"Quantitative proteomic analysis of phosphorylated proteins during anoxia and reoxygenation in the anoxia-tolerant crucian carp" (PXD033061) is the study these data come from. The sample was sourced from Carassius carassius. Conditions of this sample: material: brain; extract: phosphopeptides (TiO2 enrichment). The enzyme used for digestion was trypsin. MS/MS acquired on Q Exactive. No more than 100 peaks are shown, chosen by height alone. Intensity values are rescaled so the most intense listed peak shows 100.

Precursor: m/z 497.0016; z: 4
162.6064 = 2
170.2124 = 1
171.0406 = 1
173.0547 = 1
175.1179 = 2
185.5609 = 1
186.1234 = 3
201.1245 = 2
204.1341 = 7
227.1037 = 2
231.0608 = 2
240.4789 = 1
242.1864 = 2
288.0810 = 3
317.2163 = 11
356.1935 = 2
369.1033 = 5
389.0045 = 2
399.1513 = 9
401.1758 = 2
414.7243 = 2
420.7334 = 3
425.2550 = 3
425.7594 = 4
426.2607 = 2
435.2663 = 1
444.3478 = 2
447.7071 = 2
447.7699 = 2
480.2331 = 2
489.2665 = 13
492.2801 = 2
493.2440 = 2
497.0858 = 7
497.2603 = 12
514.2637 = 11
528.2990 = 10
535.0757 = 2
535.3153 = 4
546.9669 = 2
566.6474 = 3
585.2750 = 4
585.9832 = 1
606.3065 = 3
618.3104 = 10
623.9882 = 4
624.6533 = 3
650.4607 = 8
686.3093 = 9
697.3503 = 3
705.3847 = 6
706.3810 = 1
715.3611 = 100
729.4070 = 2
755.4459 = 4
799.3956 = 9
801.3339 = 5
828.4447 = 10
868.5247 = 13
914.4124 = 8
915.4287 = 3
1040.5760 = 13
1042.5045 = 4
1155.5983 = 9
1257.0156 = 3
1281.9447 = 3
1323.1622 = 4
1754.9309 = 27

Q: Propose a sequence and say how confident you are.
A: DN[+0.9840]GDLREDLKLPEGDLGK
Assignment confidence: fairly confident, 95%

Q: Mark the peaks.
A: 204.1341: y2, 317.2163: y3, 489.2665: y5, 618.3104: y6, 715.3611: y7, 828.4447: y8, 414.7243: y8++, 535.3153: y10++, 528.2990: y14+++, 566.6474: y15+++, 1754.9309: y16, 623.9882: y17+++, 231.0608: b2, 288.0810: b3, 801.3339: b7, 401.1758: b7++, 186.1234: y2-H2O, 697.3503: y7-H2O, 173.0547: int N[+0.9840]G, 227.1037: int PE, 242.1864: int LK, 399.1513: int PEGD, 514.2637: int DLRE

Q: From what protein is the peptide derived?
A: Eukaryotic translation initiation factor 5A (LOC113045927, A0A6P6JS15, Carassius auratus), residues 105 to 122.

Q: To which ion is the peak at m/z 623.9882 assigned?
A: m/z 623.9882 is identified as y17+++, representing the last 17 residues (NGDLREDLKLPEGDLGK), charge 3+.

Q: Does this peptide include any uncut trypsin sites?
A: Total missed: 2 (after R6 and K10).